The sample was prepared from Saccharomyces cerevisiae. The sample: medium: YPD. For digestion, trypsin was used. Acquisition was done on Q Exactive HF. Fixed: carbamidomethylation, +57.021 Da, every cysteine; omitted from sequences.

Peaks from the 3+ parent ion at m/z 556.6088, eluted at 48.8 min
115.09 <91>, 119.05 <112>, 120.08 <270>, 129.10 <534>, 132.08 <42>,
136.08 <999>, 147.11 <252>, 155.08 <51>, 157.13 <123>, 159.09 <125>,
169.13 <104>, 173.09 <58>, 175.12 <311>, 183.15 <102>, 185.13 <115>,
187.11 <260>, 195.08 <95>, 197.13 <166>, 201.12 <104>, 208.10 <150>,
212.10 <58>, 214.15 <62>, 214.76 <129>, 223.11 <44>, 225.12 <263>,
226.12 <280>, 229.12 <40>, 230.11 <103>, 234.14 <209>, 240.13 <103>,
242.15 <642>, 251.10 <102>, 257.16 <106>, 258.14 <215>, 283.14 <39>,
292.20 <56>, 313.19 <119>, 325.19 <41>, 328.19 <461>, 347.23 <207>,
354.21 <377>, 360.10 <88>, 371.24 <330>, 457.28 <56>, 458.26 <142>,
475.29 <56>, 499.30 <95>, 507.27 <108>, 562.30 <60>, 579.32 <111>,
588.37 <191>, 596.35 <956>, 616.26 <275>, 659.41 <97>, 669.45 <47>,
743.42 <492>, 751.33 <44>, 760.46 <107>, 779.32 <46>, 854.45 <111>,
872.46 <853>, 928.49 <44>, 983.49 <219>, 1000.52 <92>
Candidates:
1. KQDEDYETALQLSK (99%)
Modifications: none; Calculated mass: 1666.8050 Da; Mass error: -0.3 ppm; Share of listed intensity explained: 32%; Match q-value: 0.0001; Protein: Epsin-1 (ENT1, Q12518); Location: 189-202; Taxon: Saccharomyces cerevisiae
Assignments: {"120.08": "b2-H2O++", "129.10": "y1-H2O+", "136.08": "Y immonium", "147.11": "y1+", "234.14": "y2+", "240.13": "b2-NH3+", "257.16": "b2+", "313.19": "internal ALQ", "347.23": "y3+", "360.10": "internal DED", "457.28": "y4-H2O+", "458.26": "y4-NH3+", "475.29": "y4+", "588.37": "y5+", "616.26": "b5+", "659.41": "y6+", "751.33": "a6+", "760.46": "y7+", "779.32": "b6+"}